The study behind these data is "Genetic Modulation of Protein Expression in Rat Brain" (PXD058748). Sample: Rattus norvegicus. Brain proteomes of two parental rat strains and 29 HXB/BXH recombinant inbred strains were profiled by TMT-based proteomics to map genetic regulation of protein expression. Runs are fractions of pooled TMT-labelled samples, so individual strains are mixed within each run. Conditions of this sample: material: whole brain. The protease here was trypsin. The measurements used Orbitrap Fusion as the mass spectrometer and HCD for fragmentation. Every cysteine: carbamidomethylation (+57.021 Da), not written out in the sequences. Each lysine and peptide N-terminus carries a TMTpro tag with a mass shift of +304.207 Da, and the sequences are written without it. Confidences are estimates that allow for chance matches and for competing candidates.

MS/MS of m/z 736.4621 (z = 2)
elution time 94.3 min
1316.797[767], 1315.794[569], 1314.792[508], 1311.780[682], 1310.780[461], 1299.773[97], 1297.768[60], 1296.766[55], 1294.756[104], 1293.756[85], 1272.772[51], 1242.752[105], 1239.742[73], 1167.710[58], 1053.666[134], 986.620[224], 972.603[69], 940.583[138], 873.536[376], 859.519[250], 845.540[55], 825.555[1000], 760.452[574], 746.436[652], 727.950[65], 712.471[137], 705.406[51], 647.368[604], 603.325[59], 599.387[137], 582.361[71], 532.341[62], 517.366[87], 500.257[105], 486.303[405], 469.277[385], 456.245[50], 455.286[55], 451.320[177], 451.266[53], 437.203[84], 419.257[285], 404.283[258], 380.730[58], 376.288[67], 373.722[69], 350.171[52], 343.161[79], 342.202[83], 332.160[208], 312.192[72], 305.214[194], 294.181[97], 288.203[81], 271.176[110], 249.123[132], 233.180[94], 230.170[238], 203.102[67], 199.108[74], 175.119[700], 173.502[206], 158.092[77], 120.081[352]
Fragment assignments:
| m/z | ion |
|---|---|
| 175.119 | y1 +R |
| 288.203 | y2 +L |
| 486.303 | y4 +PT |
| 599.387 | y5 +L |
| 712.471 | y6 +I |
| 825.555 | y7 +L |
| 940.583 | y8 +D |
| 1053.666 | y9 +L |
| 419.257 | b1 +N |
| 532.341 | b2 +L |
| 647.368 | b3 +D |
| 760.452 | b4 +L |
| 873.536 | b5 +I |
| 986.620 | b6 +L |
| 158.092 | y1-17 |
| 271.176 | y2-17 |
| 469.277 | y4-17 |
| 582.361 | y5-17 |
| 845.540 | a5 |
| 727.950 | precursor-17^2 |
| 199.108 | int PT |
| 294.181 | int LPT-18 |
| 312.192 | int LPT |
| 342.202 | int LDL |
| 455.286 | int LDLI |
| 305.214 | intact tag |
Proposed peptide: NLDLILPTLR
Confidence in the match: confident
Next best: none close
Modifications: only the fixed ones
Chemical formula: C61[13C]7H119N15[15N]2O18
Theoretical neutral mass: 1470.9095 Da
Matched intensity: 46%
Bond coverage: 8 of 9
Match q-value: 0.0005